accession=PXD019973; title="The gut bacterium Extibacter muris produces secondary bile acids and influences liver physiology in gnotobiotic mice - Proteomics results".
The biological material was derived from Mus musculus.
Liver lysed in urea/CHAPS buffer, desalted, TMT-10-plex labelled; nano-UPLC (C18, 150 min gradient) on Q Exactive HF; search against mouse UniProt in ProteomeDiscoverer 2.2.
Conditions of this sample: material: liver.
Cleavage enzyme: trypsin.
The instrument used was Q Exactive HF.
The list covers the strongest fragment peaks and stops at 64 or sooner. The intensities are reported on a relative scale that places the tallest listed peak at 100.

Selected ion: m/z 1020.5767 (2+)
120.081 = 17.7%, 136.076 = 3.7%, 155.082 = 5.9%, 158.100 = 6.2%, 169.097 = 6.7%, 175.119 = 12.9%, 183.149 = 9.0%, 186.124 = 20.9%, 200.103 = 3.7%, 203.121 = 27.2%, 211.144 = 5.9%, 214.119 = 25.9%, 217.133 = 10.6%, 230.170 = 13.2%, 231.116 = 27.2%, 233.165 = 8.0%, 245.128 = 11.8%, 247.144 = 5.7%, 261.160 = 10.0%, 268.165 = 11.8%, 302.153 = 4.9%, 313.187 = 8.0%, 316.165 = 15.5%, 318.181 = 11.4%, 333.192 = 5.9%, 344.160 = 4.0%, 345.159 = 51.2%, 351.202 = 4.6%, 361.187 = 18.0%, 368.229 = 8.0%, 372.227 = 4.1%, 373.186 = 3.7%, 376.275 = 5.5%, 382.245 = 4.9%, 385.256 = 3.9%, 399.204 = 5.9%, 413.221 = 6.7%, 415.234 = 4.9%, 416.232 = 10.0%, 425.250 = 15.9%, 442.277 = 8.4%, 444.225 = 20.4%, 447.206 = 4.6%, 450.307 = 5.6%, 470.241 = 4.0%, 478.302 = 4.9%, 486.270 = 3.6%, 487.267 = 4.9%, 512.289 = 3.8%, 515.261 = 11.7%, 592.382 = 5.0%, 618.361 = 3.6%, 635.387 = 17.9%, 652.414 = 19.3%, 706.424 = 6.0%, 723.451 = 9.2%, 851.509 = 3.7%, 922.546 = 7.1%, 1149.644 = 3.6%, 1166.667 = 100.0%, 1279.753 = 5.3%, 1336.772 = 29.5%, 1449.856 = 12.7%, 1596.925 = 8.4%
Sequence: MVNVFLGIPFAQAPLGPLR (confidence 0.99)
Mods: none; Theoretical neutral mass: 2039.1390 Da; Precursor error: -0.1 ppm; Matched intensity: 85%; Bond coverage: 14 of 18; Protein match: Carboxylesterase 3A (Ces3a, Q63880); Organism: Mus musculus; Observed mass: 2039.139 Da; Order not shown by the fragments: M1-V2, P9-F10, P14-L15, P17-L18
Ions assigned:
ion	m/z
y1	175.119
y3	385.256
y4	442.277
y6	652.414
y7	723.451
y8	851.509
y9	922.546
y11	1166.667
y12	1279.753
y13	1336.772
y14	1449.856
y15	1596.925
b2	231.116
b3	345.159
b4	444.225
y3-NH3	368.229
y4-NH3	425.250
y6-NH3	635.387
y7-NH3	706.424
y11-NH3	1149.644
a2	203.121
a4	416.232
internal-GP	155.082
internal-AP	169.097
internal-IP-CO	183.149
internal-VN-CO	186.124
internal-AQ	200.103
internal-IP	211.144
internal-VN	214.119
internal-PF-CO	217.133
internal-FL-CO	233.165
internal-PF	245.128
internal-VF	247.144
internal-FL	261.160
internal-GIP	268.165
internal-VNV	313.187
internal-PFA	316.165
internal-FLG	318.181
internal-NVF	361.187
internal-GIPF	415.234
internal-PLGPL	478.302
internal-PFAQA	515.261
imm(F)	120.081